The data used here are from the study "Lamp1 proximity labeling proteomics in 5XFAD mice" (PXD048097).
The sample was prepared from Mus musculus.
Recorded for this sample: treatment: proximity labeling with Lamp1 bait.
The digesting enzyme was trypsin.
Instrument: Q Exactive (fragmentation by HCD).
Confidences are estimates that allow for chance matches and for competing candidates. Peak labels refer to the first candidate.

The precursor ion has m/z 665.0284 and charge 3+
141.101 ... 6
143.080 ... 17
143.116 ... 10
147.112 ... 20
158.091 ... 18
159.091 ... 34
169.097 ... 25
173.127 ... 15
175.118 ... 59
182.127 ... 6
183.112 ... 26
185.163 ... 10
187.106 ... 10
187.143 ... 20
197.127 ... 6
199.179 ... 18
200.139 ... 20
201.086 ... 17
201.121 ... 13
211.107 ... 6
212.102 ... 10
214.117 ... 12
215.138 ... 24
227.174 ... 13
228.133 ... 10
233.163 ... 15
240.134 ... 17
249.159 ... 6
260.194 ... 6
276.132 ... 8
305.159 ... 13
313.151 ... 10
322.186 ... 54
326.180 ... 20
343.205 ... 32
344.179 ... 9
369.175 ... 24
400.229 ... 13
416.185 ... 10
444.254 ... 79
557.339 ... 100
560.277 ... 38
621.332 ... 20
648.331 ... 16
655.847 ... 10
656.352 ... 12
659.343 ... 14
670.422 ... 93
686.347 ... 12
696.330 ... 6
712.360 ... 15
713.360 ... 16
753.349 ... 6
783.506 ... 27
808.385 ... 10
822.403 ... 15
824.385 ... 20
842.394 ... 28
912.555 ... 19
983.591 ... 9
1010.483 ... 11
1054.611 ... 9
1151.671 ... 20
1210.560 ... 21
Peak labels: 175.118: y1 | 343.205: y3 | 444.254: y4 | 557.339: y5 | 670.422: y6 | 783.506: y7 | 912.555: y8 | 983.591: y9 | 1054.611: y10 | 1151.671: y11 | 143.080: b2 | 214.117: b3 | 842.394: b11 | 1010.483: b13 | 1210.560: b15 | 158.091: y1-NH3 | 326.180: y3-NH3 | 753.349: b10-H2O | 824.385: b11-H2O | 659.343: precursor-NH3 3+ | 141.101: int PA-CO | 169.097: int PA | 187.143: int LT-CO | 197.127: int LT-H2O | 199.179: int IL-CO | 201.086: int AE | 215.138: int LT | 227.174: int IL | 240.134: int APA | 313.151: int ASGP | 369.175: int PAAE
Potential peptides:
* AAASGPASASAPAAEILLTPAR - very high, 99%
Chemical formula: C86H145N25O29
Monoisotopic mass: 1992.0640 Da
Explained intensity: 62%
Bond coverage: 12 of 21
Protein: Integral membrane protein 2C (Itm2c, Q91VK4)
Protein positions: 21-42
Organism: Mus musculus
Residues the ladder does not order: S4-A11, P20-A21